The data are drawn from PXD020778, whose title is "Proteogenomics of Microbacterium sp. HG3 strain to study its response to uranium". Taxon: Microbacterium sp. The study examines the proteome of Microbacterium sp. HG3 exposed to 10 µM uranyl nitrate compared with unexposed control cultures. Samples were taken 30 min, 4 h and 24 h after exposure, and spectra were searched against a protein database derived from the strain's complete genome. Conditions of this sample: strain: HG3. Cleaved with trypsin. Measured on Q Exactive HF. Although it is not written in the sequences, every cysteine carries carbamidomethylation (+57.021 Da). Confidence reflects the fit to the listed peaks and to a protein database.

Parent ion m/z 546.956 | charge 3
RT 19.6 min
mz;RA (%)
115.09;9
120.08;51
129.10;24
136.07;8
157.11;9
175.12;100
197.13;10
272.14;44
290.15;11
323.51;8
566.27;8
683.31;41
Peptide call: RDPQADLFLHRDR [90%]
Formula: C70H111N25O21; Theoretical neutral mass: 1637.8386 Da; Share of listed intensity explained: 82%; Bonds covered: 4 of 12; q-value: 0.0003; Observed mass: 1637.846 Da; Order not fixed by the main ion series: R1-D2, P3-D6, L7-R11
Annotation: y1 (175.12), y2 (290.15), b2 (272.14), b6 (683.31), y1-18 (157.11), y4-17 (566.27), imm(F) (120.08)